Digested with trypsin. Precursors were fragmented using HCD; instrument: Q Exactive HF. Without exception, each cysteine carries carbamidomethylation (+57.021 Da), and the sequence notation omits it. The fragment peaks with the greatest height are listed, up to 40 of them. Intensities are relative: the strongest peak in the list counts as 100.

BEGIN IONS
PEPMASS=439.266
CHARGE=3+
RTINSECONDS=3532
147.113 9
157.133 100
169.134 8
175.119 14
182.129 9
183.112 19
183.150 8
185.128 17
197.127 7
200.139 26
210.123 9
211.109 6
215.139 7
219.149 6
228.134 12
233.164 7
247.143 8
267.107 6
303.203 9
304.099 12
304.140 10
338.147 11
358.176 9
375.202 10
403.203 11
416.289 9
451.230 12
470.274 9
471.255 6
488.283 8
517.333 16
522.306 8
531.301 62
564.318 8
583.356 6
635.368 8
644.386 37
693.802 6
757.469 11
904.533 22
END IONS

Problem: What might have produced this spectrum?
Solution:
1. AIQVFLLGGNRK (prob. 99%)

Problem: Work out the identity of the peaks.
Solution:
147.113 y1
531.301 y5
644.386 y6
757.469 y7
904.533 y8
185.128 b2
157.133 a2
200.139 int(QV-CO)
219.149 int(VF-CO)
228.134 int(QV)
247.143 int(VF)
375.202 int(QVF)
Probably co-isolated: EHALLAYTLGVK (3+), giving b2 267.107, y3 303.203, b3 338.147, y4 416.289, b4 451.230, y5 517.333, b5 564.318